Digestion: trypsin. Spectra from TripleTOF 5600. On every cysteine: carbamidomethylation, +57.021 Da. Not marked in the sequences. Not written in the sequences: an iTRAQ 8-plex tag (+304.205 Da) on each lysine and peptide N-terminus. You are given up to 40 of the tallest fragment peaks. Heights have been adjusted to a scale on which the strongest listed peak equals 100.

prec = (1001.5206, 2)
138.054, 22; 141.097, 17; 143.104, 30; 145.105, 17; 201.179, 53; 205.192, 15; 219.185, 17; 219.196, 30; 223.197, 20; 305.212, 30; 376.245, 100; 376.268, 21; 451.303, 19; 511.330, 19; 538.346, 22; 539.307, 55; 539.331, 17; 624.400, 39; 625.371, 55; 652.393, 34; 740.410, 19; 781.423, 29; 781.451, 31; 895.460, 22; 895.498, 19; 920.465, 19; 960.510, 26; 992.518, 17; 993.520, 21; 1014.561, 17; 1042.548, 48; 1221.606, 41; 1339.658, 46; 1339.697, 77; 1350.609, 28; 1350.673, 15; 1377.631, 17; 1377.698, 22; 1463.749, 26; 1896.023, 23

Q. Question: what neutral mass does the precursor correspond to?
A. The m/z less the proton mass (1.00728), all multiplied by 2, is 2001.027 Da.

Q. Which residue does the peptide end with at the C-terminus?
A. Lysine (K).

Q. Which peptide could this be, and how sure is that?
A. AYLENFGYDSSK
Est. probability: 99%

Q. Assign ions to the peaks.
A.
305.212 whole tag
376.245 b1
538.346 y2
539.307 b2
624.400 a3
625.371 y3
652.393 b3
740.410 y4
781.451 b4
895.498 b5
960.510 y6
992.518 parent-18^2+
1014.561 a6
1042.548 b6
1221.606 y8
1350.673 y9
1463.749 y10

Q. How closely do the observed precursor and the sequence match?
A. The mass error is -1.9 ppm, as the calculated m/z is 1001.5225.

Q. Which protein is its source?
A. Lipocalin/cytosolic fatty-acid binding domain-containing protein (Ahy_A07g031359, A0A445C3N6), residues 263 to 274 (other genes whose proteins hold it: 1).

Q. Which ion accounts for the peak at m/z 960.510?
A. The peak at m/z 960.510 is y6: the last 6 residues (GYDSSK), charge 1+.